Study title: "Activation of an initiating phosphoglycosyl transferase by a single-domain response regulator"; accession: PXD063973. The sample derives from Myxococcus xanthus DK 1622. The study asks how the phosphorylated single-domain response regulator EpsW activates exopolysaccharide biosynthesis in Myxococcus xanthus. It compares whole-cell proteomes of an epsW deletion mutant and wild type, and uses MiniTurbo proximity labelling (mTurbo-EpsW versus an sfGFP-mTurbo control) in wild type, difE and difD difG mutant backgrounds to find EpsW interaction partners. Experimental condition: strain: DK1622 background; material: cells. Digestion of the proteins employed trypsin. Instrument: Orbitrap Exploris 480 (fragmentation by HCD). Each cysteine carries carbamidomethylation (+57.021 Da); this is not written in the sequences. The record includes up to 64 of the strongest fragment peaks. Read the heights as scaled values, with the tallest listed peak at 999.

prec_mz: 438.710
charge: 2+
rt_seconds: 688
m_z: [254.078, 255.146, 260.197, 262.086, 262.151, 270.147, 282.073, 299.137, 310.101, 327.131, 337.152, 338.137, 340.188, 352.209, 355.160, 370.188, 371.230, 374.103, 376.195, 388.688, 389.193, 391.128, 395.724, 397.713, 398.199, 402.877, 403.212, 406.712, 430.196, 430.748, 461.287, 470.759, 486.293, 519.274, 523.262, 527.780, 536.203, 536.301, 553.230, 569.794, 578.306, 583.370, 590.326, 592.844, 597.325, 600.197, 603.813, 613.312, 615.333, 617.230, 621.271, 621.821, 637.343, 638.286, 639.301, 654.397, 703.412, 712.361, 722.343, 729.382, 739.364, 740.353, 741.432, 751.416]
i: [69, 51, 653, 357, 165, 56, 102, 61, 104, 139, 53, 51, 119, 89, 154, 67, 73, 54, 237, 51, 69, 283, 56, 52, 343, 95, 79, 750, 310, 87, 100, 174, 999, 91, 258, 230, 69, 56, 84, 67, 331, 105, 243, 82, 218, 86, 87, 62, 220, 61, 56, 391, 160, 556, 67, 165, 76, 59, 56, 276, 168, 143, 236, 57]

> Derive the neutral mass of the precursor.
875.405 Da, i.e. (m/z − 1.00728) × 2.

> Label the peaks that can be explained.
260.20 y2, 486.29 y4, 615.33 y5, 729.38 y6, 262.09 b2, 391.13 b3, 617.23 b5, 371.23 y3-H2O, 597.33 y5-H2O, 327.13 b3-CH4SO, 374.10 b3-NH3, 553.23 b5-CH4SO, 600.20 b5-NH3, 406.71 precursor-CH4SO^2+, 430.20 precursor-NH3^2+, 340.19 int. PEI

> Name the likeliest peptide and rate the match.
* M(ox)NEPEIK - 0.99

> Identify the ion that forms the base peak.
The peak at m/z 486.293 is the ion y4, which here means the last 4 residues (PEIK), charge 1+.

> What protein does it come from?
Uncharacterized protein (MXAN_2455, Q1D9J7), residues 39 to 45.